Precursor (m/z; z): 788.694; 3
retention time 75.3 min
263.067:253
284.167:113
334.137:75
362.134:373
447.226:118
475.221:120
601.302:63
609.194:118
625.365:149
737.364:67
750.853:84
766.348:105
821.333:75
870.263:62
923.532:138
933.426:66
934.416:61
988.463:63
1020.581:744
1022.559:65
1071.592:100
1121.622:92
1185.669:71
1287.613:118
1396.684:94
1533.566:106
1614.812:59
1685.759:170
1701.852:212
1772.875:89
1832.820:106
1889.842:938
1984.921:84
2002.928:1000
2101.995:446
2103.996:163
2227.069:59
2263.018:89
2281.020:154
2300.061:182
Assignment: DM(+15.99)VIGFEC(+57.02)DC(+57.02)TPGLQLIDHK (secure, 99%)
Modified residues: oxidation on M2, carbamidomethylation on C8 and carbamidomethylation on C10; Chemical formula: C100H158N26O34S3; Monoisotopic mass: 2363.0596 Da; Explained intensity: 69%; Source protein: Very low density lipoprotein receptor (vldlr, A0A8D0AQF4); Position in protein: 383-402; Measured neutral mass: 2363.060 Da; Residues whose order the peaks leave open: D1-M2, E7-C8, D9-C10, G13-Q15, L16-D18, H19-K20
Fragment annotation: 263.067 [b2]; 284.167 [y2]; 334.137 [a3]; 362.134 [b3]; 447.226 [a4]; 475.221 [b4]; 625.365 [y5]; 923.532 [y8]; 1020.581 [y9]; 1121.622 [y10]; 1396.684 [y12]; 1685.759 [y14]; 1832.820 [y15]; 1889.842 [y16]; 1984.921 [y17-H2O]; 2002.928 [y17]; 2101.995 [y18]

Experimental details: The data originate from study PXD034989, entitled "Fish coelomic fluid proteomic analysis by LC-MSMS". Protease: trypsin. Data were collected on timsTOF Pro.